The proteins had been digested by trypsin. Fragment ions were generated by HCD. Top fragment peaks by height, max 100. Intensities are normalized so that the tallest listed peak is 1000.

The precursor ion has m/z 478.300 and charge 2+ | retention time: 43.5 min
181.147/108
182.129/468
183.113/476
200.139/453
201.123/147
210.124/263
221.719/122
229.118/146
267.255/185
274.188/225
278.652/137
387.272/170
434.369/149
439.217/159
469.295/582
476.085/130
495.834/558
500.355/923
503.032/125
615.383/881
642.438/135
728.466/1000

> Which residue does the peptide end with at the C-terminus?
Arginine, symbol R.

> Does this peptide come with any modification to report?
No, there is none to report.

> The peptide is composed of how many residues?
The peptide is 8 residues long.

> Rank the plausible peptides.
QVIDLLVR 0.99

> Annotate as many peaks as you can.
200.139: a2, 201.123: ID-28 internal, 210.124: b2-18, 229.118: ID internal, 274.188: y2, 387.272: y3, 439.217: b4-17, 469.295: parent-18^2, 500.355: y4, 615.383: y5, 728.466: y6

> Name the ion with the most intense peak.
The peak at m/z 728.466 belongs to y6, i.e. the last 6 residues (IDLLVR), charge 1+.

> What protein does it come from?
Aminoglycoside phosphotransferase domain-containing protein (CT2055, Q8KAU7), residues 116 to 123.

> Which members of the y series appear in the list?
y2, y3, y4, y5 and y6.